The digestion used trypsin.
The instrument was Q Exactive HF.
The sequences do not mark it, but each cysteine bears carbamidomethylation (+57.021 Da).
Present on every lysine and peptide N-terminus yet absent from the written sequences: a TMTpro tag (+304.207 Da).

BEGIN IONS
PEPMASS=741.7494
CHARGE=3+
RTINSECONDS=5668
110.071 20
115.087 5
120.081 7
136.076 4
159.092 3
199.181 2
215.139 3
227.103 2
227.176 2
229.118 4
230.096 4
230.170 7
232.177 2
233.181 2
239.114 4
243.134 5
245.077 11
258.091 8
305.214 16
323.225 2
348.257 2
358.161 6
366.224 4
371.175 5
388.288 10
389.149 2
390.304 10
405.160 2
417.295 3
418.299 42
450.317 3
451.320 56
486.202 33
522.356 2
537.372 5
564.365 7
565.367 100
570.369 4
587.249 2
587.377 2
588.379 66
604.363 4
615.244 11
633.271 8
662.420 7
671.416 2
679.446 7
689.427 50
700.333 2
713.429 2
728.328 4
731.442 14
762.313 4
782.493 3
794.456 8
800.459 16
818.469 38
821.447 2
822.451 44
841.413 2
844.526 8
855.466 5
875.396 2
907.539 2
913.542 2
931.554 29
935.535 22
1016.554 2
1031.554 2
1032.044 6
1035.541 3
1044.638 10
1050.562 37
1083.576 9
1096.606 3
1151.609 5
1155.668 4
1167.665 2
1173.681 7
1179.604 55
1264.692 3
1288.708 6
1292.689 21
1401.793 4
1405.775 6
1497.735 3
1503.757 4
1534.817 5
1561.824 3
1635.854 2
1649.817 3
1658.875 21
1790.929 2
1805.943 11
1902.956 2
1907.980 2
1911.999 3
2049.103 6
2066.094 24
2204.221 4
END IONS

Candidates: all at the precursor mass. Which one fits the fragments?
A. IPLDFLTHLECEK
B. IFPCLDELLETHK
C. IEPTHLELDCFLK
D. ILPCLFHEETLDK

Answer B: IFPCLDELLETHK. Count of matched b and y ions: 4 for A, 23 for B, 3 for C and 3 for D.

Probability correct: 0.99
Annotation:
  110.07 imm. H
  120.08 imm. F
  199.18 internal LL-CO
  215.14 internal EL-CO
  227.18 internal LL
  229.12 internal LD
  230.10 internal PC-CO
  239.11 internal TH
  243.13 internal EL
  245.08 internal DE
  258.09 internal PC
  305.21 tag ion
  358.16 internal LDE
  371.18 internal PCL
  389.15 internal CLD
  390.30 a1+
  405.16 internal FPC
  418.30 b1+
  451.32 y1+
  486.20 internal PCLD
  537.37 a2+
  565.37 b2+
  570.37 y2-H2O+
  588.38 y2+
  615.24 internal PCLDE
  662.42 b3+
  671.42 y3-H2O+
  689.43 y3+
  728.33 internal PCLDEL
  794.46 a4+
  800.46 y4-H2O+
  818.47 y4+
  822.45 b4+
  907.54 a5+
  913.54 y5-H2O+
  931.55 y5+
  935.54 b5+
  1044.64 y6+
  1050.56 b6+
  1151.61 a7+
  1155.67 y7-H2O+
  1173.68 y7+
  1179.60 b7+
  1264.69 a8+
  1288.71 y8+
  1292.69 b8+
  1401.79 y9+
  1405.78 b9+
  1534.82 b10+
  1561.82 y10+
  1635.85 b11+
  1658.88 y11+
  1805.94 y12+